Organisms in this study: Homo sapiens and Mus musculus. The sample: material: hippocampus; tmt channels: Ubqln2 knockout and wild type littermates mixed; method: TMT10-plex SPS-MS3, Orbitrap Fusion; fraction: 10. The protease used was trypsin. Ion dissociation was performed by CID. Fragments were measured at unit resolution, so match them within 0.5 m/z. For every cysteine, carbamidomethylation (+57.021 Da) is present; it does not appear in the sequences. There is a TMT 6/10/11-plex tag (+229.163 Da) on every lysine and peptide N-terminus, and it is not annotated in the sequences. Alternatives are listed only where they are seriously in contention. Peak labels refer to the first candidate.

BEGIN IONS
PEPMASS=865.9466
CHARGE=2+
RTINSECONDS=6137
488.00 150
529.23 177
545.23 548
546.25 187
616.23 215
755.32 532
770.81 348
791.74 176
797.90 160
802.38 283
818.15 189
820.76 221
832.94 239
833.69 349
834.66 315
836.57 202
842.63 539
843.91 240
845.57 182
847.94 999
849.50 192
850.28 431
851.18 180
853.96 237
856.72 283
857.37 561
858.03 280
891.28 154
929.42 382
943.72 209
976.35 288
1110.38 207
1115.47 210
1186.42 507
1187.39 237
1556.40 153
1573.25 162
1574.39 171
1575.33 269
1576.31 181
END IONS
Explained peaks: 545.23 -> y4, 546.25 -> y4 iso1, 616.23 -> b4, 755.32 -> y6, 802.38 -> b5, 856.72 -> parent-H2O 2+, 929.42 -> y8, 976.35 -> b7, 1115.47 -> y9, 1186.42 -> b9, 1187.39 -> b9 iso1
Sequences that fit:
1. SNGQWSSPLPICR | secure
Chemical formula: C72[13C]4H120N21[15N]O22S; Precursor error: +0.8 ppm; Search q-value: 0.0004; Organism: Mus musculus; Observed mass: 1729.879 Da